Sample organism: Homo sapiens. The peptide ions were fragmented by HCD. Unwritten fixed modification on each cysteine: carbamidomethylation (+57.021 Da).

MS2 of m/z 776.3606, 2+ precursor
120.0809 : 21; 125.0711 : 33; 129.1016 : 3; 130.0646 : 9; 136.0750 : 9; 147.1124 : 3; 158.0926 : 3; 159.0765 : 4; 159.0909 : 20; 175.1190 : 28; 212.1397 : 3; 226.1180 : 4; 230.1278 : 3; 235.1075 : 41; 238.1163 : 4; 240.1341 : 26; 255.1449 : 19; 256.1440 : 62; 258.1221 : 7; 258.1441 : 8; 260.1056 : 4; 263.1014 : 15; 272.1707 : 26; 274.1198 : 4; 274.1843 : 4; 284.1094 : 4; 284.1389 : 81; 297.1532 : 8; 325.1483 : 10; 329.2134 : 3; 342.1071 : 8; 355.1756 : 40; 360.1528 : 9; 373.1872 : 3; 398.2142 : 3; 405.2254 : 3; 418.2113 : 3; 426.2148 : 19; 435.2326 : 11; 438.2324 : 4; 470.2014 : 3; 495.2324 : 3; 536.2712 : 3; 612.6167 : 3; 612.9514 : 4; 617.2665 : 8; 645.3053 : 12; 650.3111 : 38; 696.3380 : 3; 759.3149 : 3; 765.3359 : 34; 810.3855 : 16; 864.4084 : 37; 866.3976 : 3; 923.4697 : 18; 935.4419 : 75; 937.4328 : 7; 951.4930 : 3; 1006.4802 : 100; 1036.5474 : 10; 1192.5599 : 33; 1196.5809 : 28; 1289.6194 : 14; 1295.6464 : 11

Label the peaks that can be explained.
ion	m/z
y1	175.12
y2	274.18
y3	405.23
y4	536.27
y5	650.31
y6	765.34
y7	864.41
y8	935.44
y9	1006.48
y10	1192.56
y11	1289.62
y11(2+)	645.31
b2	263.10
b3	360.15
b5	617.27
y1-NH3	158.09
y9-NH3(2+)	495.23
a2	235.11
internal WA-CO	230.13
internal PW-CO	256.14
internal WA	258.12
internal PW	284.14
internal PWA	355.18
internal PWAA	426.21
immonium F	120.08
immonium W	159.09

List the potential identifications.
{"DFPWAAVDNMMVR": "near certain, 99%"}

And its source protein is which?
Neuronal growth regulator 1 (NEGR1, Q7Z3B1), residues 39 to 51.

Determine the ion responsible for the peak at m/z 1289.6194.
The signal at m/z 1289.6194 is annotated y11: the last 11 residues (PWAAVDNMMVR), charge 1+.

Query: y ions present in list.
y1, y2, y3, y4, y5, y6, y7, y8, y9, y10 and y11.